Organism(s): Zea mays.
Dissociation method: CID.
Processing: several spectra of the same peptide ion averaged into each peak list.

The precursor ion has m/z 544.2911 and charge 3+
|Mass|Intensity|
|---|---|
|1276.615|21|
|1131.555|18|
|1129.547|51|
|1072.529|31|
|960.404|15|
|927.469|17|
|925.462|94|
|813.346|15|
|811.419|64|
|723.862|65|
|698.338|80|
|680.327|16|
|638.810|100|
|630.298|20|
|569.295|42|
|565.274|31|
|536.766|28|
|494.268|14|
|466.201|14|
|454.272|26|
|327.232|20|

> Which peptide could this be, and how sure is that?
AIGIFGFNLEDHIGK (0.99)

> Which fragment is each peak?
- y11++, 638.810
- y8+, 925.462
- y6+, 698.338
- y13++, 723.862
- y7+, 811.419
- y10+, 1129.547
- y5+, 569.295
- y9+, 1072.529
- y10++, 565.274
- y9++, 536.766
- y4+, 454.272
- y11+, 1276.615
- y11-NH3++, 630.298
- y6-H2O+, 680.327
- int FGFN, 466.201